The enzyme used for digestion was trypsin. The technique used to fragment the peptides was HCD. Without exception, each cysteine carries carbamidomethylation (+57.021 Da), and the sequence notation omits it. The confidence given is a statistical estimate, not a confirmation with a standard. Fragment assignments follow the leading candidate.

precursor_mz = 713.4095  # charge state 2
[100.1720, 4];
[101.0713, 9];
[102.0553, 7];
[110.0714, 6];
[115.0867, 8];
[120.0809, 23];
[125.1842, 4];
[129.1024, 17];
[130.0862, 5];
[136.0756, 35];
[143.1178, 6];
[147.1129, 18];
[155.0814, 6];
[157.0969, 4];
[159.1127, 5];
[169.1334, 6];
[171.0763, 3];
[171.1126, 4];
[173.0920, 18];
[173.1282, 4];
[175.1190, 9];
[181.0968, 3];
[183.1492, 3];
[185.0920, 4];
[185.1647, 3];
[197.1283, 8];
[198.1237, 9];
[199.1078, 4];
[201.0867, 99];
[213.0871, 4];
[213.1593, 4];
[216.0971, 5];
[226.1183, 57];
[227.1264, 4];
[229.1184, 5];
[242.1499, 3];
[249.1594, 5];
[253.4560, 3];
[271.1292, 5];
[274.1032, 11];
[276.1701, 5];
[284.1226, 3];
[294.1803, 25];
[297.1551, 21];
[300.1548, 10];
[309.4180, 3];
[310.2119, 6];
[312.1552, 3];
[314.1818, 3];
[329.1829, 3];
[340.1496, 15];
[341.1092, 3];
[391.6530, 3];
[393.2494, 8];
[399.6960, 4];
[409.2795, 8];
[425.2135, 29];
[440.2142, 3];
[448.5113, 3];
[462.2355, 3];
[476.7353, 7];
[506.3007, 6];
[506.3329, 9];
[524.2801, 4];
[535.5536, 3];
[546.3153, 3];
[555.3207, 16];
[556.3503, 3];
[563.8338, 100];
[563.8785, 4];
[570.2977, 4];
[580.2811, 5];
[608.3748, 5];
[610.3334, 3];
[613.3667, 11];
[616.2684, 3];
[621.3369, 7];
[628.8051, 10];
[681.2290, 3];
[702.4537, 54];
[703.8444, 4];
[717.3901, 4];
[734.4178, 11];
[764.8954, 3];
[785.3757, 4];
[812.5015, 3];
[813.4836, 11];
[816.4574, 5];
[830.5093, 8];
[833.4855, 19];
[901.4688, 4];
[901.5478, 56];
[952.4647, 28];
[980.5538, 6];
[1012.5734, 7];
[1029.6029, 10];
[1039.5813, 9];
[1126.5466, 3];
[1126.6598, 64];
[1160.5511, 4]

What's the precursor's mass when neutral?
With 1.00728 as the proton mass, (m/z − 1.00728) × 2 = 1424.804 Da.

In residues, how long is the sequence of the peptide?
13 residues in total.

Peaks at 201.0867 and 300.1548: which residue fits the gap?
Gap: 99.0681 | Match: valine (V) | Residue mass: 99.0684

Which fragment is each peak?
y1 = 147.1129 | y2 = 294.1803 | y3 = 393.2494 | y4 = 506.3329 | y6 = 702.4537 | y7 = 830.5093 | y8 = 901.5478 | y9 = 1029.6029 | y10 = 1126.6598 | y10++ = 563.8338 | y11++ = 613.3667 | b2 = 201.0867 | b3 = 300.1548 | y1-H2O = 129.1024 | y1-NH3 = 130.0862 | y2-H2O = 276.1701 | y7-NH3 = 813.4836 | y9-NH3 = 1012.5734 | y10-NH3++ = 555.3207 | a2 = 173.0920 | int. VP-CO = 169.1334 | int. VL-CO = 185.1647 | int. VP = 197.1283 | int. PQ-CO = 198.1237 | int. VL = 213.1593 | int. PQ = 226.1183 | int. EV = 229.1184 | int. PQA = 297.1551 | int. PVL = 310.2119 | int. PVLV = 409.2795 | int. PQAQ = 425.2135 | int. PVLVF = 556.3503 | int. PQAQPV = 621.3369 | imm Q = 101.0713 | imm E = 102.0553 | imm F = 120.0809

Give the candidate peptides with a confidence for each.
AEVPQAQPVLVFK
Conf.: 99%